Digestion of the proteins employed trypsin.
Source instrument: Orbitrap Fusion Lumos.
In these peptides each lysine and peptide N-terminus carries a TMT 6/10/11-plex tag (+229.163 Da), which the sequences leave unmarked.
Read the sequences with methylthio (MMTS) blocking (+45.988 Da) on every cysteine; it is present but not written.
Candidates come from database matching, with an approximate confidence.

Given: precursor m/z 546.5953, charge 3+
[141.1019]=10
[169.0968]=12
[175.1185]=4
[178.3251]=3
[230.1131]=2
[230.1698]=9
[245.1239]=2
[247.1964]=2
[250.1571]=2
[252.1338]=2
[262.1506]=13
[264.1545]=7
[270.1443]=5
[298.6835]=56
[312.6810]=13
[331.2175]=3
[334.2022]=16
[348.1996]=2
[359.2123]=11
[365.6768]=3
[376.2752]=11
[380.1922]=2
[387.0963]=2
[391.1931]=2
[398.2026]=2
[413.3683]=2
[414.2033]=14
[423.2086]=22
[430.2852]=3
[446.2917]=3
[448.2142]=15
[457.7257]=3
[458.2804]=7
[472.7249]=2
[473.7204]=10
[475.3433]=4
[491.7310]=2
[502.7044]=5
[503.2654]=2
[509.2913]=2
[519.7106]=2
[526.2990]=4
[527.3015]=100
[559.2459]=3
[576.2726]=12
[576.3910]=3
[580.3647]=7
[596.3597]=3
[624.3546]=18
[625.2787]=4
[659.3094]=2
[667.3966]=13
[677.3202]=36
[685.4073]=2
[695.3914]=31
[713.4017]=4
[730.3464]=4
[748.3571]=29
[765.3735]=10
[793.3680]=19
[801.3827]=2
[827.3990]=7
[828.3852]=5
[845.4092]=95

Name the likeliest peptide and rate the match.
EVS[+79.9663]PAPATQGESR, high, 99%

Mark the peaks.
y1+ = 175.1185; y2+ = 262.1506; y3+ = 391.1931; y4+ = 448.2142; y5+ = 576.2726; y6+ = 677.3202; y7+ = 748.3571; y8+ = 845.4092; y8++ = 423.2086; b1+ = 359.2123; b2+ = 458.2804; b3+ = 625.2787; b5+ = 793.3680; y2-NH3+ = 245.1239; y5-NH3+ = 559.2459; y6-H2O+ = 659.3094; y7-H2O+ = 730.3464; y7-H2O++ = 365.6768; y8-H2O+ = 827.3990; y8-NH3+ = 828.3852; y8-H2O++ = 414.2033; b3-H3PO4+ = 527.3015; b4-H3PO4+ = 624.3546; b5-H3PO4+ = 695.3914; a1+ = 331.2175; a2+ = 430.2852; a5+ = 765.3735; int(PA-CO) = 141.1019; int(PA) = 169.0968; int(TQ) = 230.1131; int(PAT-H2O) = 252.1338; int(PAT) = 270.1443; int(PATQ) = 398.2026; tag ion = 230.1698

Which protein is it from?
PHD and RING finger domain-containing protein 1 (Phrf1, A6H619), residues 1199 to 1211.